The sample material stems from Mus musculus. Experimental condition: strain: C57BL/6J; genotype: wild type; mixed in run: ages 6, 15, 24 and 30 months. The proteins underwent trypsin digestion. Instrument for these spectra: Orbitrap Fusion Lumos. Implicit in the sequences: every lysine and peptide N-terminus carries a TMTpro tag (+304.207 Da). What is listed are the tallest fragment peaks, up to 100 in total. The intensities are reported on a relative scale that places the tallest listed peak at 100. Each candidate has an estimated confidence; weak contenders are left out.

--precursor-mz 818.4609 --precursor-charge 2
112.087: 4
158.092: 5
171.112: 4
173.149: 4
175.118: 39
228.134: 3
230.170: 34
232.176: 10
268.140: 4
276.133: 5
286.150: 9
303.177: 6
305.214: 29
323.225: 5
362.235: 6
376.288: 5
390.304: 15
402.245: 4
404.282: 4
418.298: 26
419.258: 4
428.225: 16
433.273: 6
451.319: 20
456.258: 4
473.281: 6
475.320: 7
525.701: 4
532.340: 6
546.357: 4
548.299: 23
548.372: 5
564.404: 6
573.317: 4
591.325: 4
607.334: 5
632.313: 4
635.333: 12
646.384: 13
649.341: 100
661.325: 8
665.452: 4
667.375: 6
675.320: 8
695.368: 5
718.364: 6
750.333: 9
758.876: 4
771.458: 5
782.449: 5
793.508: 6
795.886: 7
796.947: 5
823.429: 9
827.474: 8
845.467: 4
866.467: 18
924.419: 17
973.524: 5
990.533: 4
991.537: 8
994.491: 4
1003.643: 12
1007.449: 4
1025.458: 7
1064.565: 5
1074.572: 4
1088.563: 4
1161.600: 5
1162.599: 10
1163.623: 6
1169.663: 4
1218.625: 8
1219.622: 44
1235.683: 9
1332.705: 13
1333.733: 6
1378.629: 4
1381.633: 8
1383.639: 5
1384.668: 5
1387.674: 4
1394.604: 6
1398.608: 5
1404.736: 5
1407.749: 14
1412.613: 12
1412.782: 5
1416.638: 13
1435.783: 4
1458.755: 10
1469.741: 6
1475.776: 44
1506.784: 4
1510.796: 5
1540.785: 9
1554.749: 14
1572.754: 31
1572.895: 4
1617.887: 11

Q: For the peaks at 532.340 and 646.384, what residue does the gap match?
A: Subtraction gives 114.044, which matches the residue mass of asparagine (N) (114.043).

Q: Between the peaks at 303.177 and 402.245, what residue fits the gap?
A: The gap equals 99.068 and corresponds to valine (V), which has a residue mass of 99.068.

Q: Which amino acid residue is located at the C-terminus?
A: Arginine, written R.

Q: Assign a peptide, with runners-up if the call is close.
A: {"LGGNYGPTVAVQR": "firm"}

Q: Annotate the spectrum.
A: y1 (175.118), cleaved tag (305.214), b1 (418.298), b6 (866.467), a1 (390.304), b4 (646.384), y2-NH3 (286.150), y12 (1218.625), y8 (827.474), b2 (475.320), y4 (473.281), b9 (1163.623), y2 (303.177), b3 (532.340), b11 (1333.733), y1-NH3 (158.092), b8 (1064.565), y11 (1161.600), immonium R-NH3 (112.087), y3 (402.245), y4-NH3 (456.258), y9 (990.533)

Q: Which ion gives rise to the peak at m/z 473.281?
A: m/z 473.281 is assigned as y4, that is, the last 4 residues (AVQR), charge 1+.

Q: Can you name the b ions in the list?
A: b1, b2, b3, b4, b6, b8, b9 and b11.

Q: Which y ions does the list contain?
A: y1, y2, y3, y4, y8, y9, y11 and y12.